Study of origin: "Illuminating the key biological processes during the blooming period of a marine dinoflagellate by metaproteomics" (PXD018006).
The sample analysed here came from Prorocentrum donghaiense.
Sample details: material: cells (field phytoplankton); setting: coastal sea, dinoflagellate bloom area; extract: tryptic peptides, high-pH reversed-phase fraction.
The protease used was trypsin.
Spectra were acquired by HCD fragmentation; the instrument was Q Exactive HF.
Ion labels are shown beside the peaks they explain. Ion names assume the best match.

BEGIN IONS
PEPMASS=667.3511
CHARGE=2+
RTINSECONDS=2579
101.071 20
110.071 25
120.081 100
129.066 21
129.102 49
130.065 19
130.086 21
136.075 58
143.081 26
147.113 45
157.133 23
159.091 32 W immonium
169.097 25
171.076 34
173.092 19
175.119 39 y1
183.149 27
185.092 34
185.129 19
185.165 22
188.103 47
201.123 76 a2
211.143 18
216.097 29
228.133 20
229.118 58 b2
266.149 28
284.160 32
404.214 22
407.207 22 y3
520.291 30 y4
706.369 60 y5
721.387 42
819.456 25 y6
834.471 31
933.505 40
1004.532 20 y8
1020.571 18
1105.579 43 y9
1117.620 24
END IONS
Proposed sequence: VETANLWIMTR - 99%
Modifications: none
Calculated mass: 1332.6860 Da
Mass error: +1.2 ppm
Matched intensity: 30%
Bond coverage: 7 of 10
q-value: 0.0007
Protein: Uncharacterized protein (PCOR1329_LOCUS79236, A0ABN9XS64)
Residues: 172-182
Order not shown by the fragments: V1-E2, A4-N5, M9-T10